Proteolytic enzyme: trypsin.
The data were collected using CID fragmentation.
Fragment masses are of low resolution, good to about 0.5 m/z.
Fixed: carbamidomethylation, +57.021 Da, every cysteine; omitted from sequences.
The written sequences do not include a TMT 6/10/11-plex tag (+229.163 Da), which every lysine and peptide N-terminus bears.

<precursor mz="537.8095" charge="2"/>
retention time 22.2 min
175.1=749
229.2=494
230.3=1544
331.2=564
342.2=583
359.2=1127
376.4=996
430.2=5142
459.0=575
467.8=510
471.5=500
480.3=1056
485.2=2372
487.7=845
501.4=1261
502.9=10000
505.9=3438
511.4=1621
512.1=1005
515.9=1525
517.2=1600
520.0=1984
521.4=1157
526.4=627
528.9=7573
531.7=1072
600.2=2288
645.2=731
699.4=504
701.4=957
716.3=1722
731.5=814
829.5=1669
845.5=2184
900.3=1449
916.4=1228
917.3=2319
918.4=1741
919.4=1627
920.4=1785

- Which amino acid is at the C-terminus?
  Arginine, i.e. R.

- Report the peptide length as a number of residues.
  8 residues.

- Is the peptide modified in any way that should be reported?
  None to report.

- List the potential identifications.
  EAAVTQAR (confidence 0.99)

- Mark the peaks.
  175.1	y1
331.2	a1
359.2	b1
430.2	b2
501.4	b3
528.9	precursor-H2O++
600.2	b4
645.2	y6
699.4	y7-NH3
701.4	b5
716.3	y7
829.5	b6
900.3	b7

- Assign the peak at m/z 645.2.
  It is y6 at m/z 645.2: the last 6 residues (AVTQAR), charge 1+.

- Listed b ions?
  b1, b2, b3, b4, b5, b6 and b7.

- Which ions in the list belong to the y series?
  y1, y6 and y7.